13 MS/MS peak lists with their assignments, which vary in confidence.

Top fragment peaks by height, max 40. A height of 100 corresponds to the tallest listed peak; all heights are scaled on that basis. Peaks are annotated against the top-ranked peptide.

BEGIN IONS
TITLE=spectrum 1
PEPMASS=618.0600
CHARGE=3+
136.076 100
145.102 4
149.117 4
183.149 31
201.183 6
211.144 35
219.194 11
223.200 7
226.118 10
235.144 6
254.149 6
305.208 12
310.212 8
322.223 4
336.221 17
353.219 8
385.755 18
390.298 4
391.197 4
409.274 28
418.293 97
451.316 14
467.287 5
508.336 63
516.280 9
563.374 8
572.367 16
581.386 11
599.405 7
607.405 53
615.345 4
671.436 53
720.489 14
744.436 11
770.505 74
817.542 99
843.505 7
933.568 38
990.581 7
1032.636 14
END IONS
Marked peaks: 451.316 (y1 +K(+304.21)) | 508.336 (y2 +G) | 607.405 (y3 +V) | 720.489 (y4 +L) | 817.542 (y5 +P) | 409.274 (y5++) | 418.293 (b1 +(+304.21)-I) | 572.367 (b3 +PG) | 671.436 (b4 +V) | 770.505 (b5 +V) | 933.568 (b6 +Y) | 1032.636 (b7 +V) | 390.298 (a1) | 183.149 (internal PL-CO) | 211.144 (internal PL) | 254.149 (internal PGV) | 310.212 (internal VPL) | 353.219 (internal PGVV) | 516.280 (internal PGVVY) | 615.345 (internal PGVVYV) | 136.076 (imm. Y)
Top hit: (+304.21)-IPGVVYVPLVGK(+304.21) picked at isotope +3
Estimated confidence: firm, 99%
Modifications: an iTRAQ 8-plex tag on the N-terminus and an iTRAQ 8-plex tag on K12

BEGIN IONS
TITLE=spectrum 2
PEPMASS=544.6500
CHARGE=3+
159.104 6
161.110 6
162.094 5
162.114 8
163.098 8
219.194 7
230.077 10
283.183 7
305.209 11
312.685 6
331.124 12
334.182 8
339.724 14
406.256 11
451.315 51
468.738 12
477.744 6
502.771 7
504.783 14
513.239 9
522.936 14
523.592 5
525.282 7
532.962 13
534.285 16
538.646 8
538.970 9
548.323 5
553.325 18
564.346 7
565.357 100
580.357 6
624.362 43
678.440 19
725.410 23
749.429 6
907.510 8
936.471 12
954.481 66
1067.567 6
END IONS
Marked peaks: 451.315 (y1 +K(+304.21)) | 565.357 (y2 +N) | 283.183 (y2++) | 678.440 (y3 +I) | 339.724 (y3++) | 907.510 (y5 +NN(+0.98)) | 504.783 (y6++ +T) | 406.256 (b1 +(+304.21)-T) | 553.325 (b2 +F) | 624.362 (b3 +A) | 725.410 (b4 +T) | 954.481 (b6 +NN(+0.98)) | 1067.567 (b7 +I) | 936.471 (b6-H2O) | 538.970 (prec-NH3+++) | 230.077 (internal NN(+0.98)) | 331.124 (internal TNN(+0.98)) | 305.209 (intact tag)
Top hit: (+304.21)-TFATNN(+0.98)INK(+304.21)
Estimated confidence: fair, 80%
Not ruled out: (+304.21)-TFATN(+0.98)NINK(+304.21), speculative, 20%

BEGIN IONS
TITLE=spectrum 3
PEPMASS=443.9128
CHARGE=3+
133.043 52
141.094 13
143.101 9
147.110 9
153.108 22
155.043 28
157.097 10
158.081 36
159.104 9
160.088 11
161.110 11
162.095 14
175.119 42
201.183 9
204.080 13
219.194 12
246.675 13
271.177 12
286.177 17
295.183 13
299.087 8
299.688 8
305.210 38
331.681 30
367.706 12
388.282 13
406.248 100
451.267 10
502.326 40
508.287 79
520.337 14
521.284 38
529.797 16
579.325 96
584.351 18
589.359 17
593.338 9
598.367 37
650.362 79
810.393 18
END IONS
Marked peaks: 175.119 (y1 +R) | 451.267 (y3 +YI) | 508.287 (y4 +G) | 579.325 (y5 +A) | 650.362 (y6 +A) | 810.393 (y7 +C(+57.02)) | 520.337 (b2 +K(+304.21)S) | 271.177 (y2-NH3) | 502.326 (b2-H2O) | 331.681 (b3-H2O++) | 133.043 (imm. C(cam)) | 305.210 (intact tag)
Top hit: K(+304.21)SC(+57.02)AAGYIR
Estimated confidence: good, 95%
Modifications: an iTRAQ 8-plex tag on K1 and carbamidomethylation on C3
Precursor mass error: -0.9 ppm

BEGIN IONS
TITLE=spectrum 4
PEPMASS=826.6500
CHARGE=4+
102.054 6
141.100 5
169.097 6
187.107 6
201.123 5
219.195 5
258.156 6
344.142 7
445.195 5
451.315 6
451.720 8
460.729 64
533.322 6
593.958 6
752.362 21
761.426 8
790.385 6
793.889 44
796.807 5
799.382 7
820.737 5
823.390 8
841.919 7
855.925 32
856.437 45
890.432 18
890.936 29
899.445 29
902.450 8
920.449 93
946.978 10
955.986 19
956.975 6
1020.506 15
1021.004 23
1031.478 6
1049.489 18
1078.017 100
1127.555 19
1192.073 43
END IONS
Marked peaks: 752.362 (y6) | 823.390 (y7 +A) | 920.449 (y8 +P) | 460.729 (y8++) | 1049.489 (y9 +E) | 533.322 (b2 +(+304.21)-DL) | 761.426 (b4 +LD) | 799.382 (b11++) | 855.925 (b12++ +I) | 899.445 (b13++ +S) | 955.986 (b14++ +I) | 1020.506 (b15++ +E) | 1078.017 (b16++ +D) | 1127.555 (b17++ +V) | 1192.073 (b18++ +E) | 258.156 (y2-H2O) | 902.450 (y8-H2O) | 451.720 (y8-H2O++) | 1031.478 (y9-H2O) | 790.385 (b11-H2O++) | 890.432 (b13-H2O++) | 890.936 (b13-NH3++) | 946.978 (b14-H2O++) | 141.100 (internal PA-CO) | 169.097 (internal PA) | 201.123 (internal SI) | 344.142 (internal EDV) | 445.195 (internal SIED) | 102.054 (imm. E) | 1021.004 (b15++ isotope)
Top hit: (+304.21)-DLLDFESDRDSISIEDVEPASEIM(+15.99)TR picked at isotope +1
Estimated confidence: good, 90%
Modifications: an iTRAQ 8-plex tag on the N-terminus and oxidation on M24

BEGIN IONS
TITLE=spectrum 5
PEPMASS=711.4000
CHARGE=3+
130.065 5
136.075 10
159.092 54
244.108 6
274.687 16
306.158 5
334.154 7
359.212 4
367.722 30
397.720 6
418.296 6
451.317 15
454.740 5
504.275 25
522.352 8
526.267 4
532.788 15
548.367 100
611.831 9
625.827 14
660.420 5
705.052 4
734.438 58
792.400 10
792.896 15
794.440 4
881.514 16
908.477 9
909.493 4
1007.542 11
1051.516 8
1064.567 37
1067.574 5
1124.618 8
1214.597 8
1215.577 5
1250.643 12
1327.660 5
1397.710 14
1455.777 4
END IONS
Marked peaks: 451.317 (y1 +K(+304.21)) | 548.367 (y2 +P) | 274.687 (y2++) | 734.438 (y3 +W) | 367.722 (y3++) | 881.514 (y4 +F) | 1124.618 (y6 +GW) | 794.440 (b5) | 908.477 (b6 +N) | 1007.542 (b7 +V) | 1064.567 (b8 +G) | 1250.643 (b9 +W) | 1397.710 (b10 +F) | 359.212 (y3-NH3++) | 705.052 (prec-H2O+++) | 244.108 (internal GW) | 306.158 (internal WF-CO) | 334.154 (internal WF) | 159.092 (imm. W)
Top hit: (+304.21)-SAM(+15.99)LANVGWFWPK(+304.21) picked at isotope +1
Estimated confidence: firm, 99%
Modifications: an iTRAQ 8-plex tag on the N-terminus, oxidation on M3 and an iTRAQ 8-plex tag on K13

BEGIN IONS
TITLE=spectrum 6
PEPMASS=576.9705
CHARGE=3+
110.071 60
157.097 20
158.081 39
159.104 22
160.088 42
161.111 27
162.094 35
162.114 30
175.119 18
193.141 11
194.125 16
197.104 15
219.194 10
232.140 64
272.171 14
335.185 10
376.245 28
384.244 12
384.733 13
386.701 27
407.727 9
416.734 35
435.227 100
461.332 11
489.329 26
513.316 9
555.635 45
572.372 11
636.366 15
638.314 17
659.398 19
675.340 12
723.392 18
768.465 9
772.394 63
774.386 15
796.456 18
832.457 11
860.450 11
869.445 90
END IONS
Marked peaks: 175.119 (y1 +R) | 232.140 (y2 +G) | 675.340 (y6) | 772.394 (y7 +P) | 386.701 (y7++) | 869.445 (y8 +P) | 435.227 (y8++) | 376.245 (b1 +(+304.21)-A) | 489.329 (b2 +I) | 636.366 (b3 +M(+15.99)) | 723.392 (b4 +S) | 860.450 (b5 +H) | 572.372 (b3-CH4SO) | 659.398 (b4-CH4SO) | 796.456 (b5-CH4SO) | 461.332 (a2) | 832.457 (a5) | 555.635 (prec-CH4SO+++) | 638.314 (internal PPNTIN(+0.98)) | 110.071 (imm. H)
Top hit: (+304.21)-AIM(+15.99)SHPPNTIN(+0.98)GR
Estimated confidence: firm, 98%
Modifications: an iTRAQ 8-plex tag on the N-terminus, oxidation on M3 and deamidation on N11
Precursor mass error: -2.0 ppm

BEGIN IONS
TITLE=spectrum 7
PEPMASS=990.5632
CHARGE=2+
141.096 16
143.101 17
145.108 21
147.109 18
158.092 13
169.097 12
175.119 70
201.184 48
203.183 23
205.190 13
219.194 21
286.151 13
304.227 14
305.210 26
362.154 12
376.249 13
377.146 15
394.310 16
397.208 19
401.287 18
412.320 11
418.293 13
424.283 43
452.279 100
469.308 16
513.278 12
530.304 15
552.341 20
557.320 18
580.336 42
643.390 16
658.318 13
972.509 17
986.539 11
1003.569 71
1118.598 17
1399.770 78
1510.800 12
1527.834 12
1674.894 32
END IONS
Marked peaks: 175.119 (y1 +R) | 530.304 (y4 +NLQ) | 643.390 (y5 +L) | 1003.569 (y8 +NFV) | 1118.598 (y9 +D) | 1399.770 (y12 +PAI) | 1527.834 (y13 +Q) | 452.279 (b1 +(+304.21)-F) | 580.336 (b2 +Q) | 158.092 (y1-NH3) | 286.151 (y2-NH3) | 513.278 (y4-NH3) | 986.539 (y8-NH3) | 1510.800 (y13-NH3) | 424.283 (a1) | 552.341 (a2) | 169.097 (internal PA) | 377.146 (internal DNF) | 397.208 (internal PAID) | 658.318 (internal PAIDNF) | 305.210 (intact tag)
Top hit: (+304.21)-FQPAIDNFVLNLQR picked at isotope +1
Estimated confidence: firm, 99%
Modifications: an iTRAQ 8-plex tag on the N-terminus

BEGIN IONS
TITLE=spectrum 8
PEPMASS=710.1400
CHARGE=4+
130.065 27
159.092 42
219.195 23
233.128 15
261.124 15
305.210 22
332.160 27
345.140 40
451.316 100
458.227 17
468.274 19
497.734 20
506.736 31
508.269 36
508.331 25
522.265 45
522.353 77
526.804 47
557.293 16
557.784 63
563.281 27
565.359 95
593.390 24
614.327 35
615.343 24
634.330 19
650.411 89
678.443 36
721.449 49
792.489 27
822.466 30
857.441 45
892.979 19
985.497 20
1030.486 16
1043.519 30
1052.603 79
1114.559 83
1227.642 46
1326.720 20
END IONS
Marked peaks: 451.316 (y1 +K(+304.21)) | 522.353 (y2 +A) | 593.390 (y3 +A) | 650.411 (y4 +G) | 721.449 (y5 +A) | 792.489 (y6 +A) | 1052.603 (y8 +PY) | 526.804 (y8++) | 468.274 (b1 +(+304.21)-Y) | 615.343 (b2 +F) | 857.441 (b5 +QGG) | 1043.519 (b6 +W) | 1114.559 (b7 +A) | 1227.642 (b8 +L) | 1326.720 (b9 +V) | 233.128 (internal PY-CO) | 261.124 (internal PY) | 332.160 (internal PYA) | 345.140 (internal SEQ) | 159.092 (imm. W) | 305.210 (intact tag)
Top hit: (+304.21)-YFQGGWALVSEQLPYAAGAAK(+304.21) picked at isotope +2
Estimated confidence: firm, 98%
Modifications: an iTRAQ 8-plex tag on the N-terminus and an iTRAQ 8-plex tag on K21

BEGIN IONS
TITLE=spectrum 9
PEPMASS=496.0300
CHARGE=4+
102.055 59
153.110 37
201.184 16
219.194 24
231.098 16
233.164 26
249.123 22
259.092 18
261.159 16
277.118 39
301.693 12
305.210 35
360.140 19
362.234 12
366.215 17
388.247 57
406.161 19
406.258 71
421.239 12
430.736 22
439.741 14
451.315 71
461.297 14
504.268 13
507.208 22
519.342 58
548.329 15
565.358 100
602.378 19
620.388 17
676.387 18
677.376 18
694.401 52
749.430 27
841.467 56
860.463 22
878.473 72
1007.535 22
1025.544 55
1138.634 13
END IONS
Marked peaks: 451.315 (y1 +K(+304.21)) | 565.358 (y2 +N) | 694.401 (y3 +E) | 841.467 (y4 +F) | 421.239 (y4++) | 406.258 (b1 +(+304.21)-T) | 519.342 (b2 +L) | 620.388 (b3 +T) | 749.430 (b4 +E) | 878.473 (b5 +E) | 1025.544 (b6 +F) | 1138.634 (b7 +I) | 548.329 (y2-NH3) | 676.387 (y3-H2O) | 677.376 (y3-NH3) | 602.378 (b3-H2O) | 860.463 (b5-H2O) | 1007.535 (b6-H2O) | 231.098 (internal TE) | 233.164 (internal FI-CO) | 249.123 (internal EF-CO) | 259.092 (internal EE) | 261.159 (internal FI) | 277.118 (internal EF) | 360.140 (internal TEE) | 406.161 (internal EEF) | 507.208 (internal TEEF) | 102.055 (imm. E) | 305.210 (intact tag)
Top hit: (+304.21)-TLTEEFIFENK(+304.21) picked at isotope +2
Estimated confidence: firm, 99%
Modifications: an iTRAQ 8-plex tag on the N-terminus and an iTRAQ 8-plex tag on K11

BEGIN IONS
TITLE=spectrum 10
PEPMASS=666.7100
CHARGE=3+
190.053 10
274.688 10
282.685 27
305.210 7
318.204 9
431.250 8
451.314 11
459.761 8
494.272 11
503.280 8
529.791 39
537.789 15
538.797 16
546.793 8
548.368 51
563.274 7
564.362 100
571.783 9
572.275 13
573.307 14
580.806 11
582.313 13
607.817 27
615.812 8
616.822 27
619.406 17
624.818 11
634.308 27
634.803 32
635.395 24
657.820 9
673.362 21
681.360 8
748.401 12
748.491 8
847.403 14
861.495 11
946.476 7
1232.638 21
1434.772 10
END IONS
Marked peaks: 451.314 (y1 +K(+304.21)) | 564.362 (y2 +P(+15.99)) | 282.685 (y2++) | 635.395 (y3 +A) | 318.204 (y3++) | 748.491 (y4 +L) | 748.401 (b5) | 861.495 (b6 +I) | 1434.772 (b13) | 1232.638 (b11-H2O) | 305.210 (intact tag)
Top hit: (+304.21)-TVGGEIGSASSLAP(+15.99)K(+304.21)
Estimated confidence: tentative, 40%
Not ruled out: something unlisted, tentative, 60%

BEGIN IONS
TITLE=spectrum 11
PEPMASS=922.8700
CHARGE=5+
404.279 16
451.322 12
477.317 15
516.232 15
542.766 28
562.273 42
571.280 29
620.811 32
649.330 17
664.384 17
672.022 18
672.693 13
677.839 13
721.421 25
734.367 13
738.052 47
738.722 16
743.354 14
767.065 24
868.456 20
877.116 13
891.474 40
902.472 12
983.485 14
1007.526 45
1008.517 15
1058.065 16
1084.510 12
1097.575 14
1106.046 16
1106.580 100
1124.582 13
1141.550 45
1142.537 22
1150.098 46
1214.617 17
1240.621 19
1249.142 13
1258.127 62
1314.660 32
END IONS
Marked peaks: 451.322 (y1 +K(+304.21)) | 664.384 (y6++) | 1007.526 (y12++) | 672.022 (y12+++) | 1058.065 (y13++ +T) | 1106.580 (y14++ +P) | 738.052 (y14+++) | 1150.098 (y15++ +S) | 767.065 (y15+++) | 1214.617 (y16++ +E) | 1258.127 (y17++ +S) | 1314.660 (y18++ +I) | 404.279 (b1 +(+304.21)-V) | 868.456 (b5) | 983.485 (b6 +D) | 1141.550 (b8 +TG) | 1240.621 (b9 +V) | 1097.575 (y14-H2O++) | 1249.142 (y17-H2O++)
Top hit: (+304.21)-VM(+31.99)GLMDTGVGGISDAEIISESPTPTETEEPK(+304.21)M(+15.99)EAK(+304.21)
Estimated confidence: speculative, 20%
Not ruled out: (+304.21)-VMGLM(+31.99)DTGVGGISDAEIISESPTPTETEEPK(+304.21)M(+15.99)EAK(+304.21), speculative, 15%; something unlisted, fair, 65%

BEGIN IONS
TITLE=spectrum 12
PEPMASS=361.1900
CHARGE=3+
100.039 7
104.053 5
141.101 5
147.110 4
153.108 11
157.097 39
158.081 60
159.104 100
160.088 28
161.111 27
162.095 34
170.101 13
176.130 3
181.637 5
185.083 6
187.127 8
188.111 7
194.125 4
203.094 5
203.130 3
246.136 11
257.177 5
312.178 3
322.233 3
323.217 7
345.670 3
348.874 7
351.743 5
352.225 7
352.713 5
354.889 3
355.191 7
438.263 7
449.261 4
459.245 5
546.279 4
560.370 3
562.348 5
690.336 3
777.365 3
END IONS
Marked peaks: 312.178 (y2 +HR) | 459.245 (y3 +F) | 546.279 (y4 +S) | 690.336 (y6 +GS) | 345.670 (y6++) | 449.261 (b2 +(+304.21)-SG) | 355.191 (prec-H2O+++)
Top hit: (+304.21)-SGSSFHR
Estimated confidence: fair, 75%
Not ruled out: something unlisted, speculative, 25%

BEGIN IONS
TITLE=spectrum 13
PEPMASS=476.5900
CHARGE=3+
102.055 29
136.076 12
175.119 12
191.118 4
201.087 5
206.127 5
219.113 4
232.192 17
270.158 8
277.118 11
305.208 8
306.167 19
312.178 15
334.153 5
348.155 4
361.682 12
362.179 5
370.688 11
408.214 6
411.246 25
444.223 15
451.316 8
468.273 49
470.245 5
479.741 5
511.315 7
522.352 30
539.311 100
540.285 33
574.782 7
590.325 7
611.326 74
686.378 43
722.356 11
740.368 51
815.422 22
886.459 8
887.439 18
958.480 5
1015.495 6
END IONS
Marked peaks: 175.119 (y1 +R) | 312.178 (y2 +H) | 411.246 (y3 +V) | 206.127 (y3++) | 540.285 (y4 +E) | 611.326 (y5 +A) | 306.167 (y5++) | 740.368 (y6 +E) | 370.688 (y6++) | 887.439 (y7 +F) | 444.223 (y7++) | 958.480 (y8 +A) | 479.741 (y8++) | 468.273 (b1 +(+304.21)-Y) | 539.311 (b2 +A) | 686.378 (b3 +F) | 815.422 (b4 +E) | 886.459 (b5 +A) | 1015.495 (b6 +E) | 722.356 (y6-H2O) | 361.682 (y6-H2O++) | 362.179 (y6-NH3++) | 511.315 (a2) | 470.245 (prec-NH3+++) | 191.118 (internal AF-CO) | 201.087 (internal EA) | 219.113 (internal AF) | 277.118 (internal FE) | 348.155 (internal AFE) | 102.055 (imm. E) | 136.076 (imm. Y)
Top hit: (+304.21)-YAFEAEVHR picked at isotope +2
Estimated confidence: firm, 99%
Modifications: an iTRAQ 8-plex tag on the N-terminus

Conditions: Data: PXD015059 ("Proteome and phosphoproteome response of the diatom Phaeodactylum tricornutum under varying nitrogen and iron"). Derived from Phaeodactylum tricornutum. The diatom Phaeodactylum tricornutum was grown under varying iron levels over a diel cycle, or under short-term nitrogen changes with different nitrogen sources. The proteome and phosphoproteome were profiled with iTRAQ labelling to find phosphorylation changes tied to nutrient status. The digestion used trypsin. MS/MS acquired on LTQ Orbitrap Velos.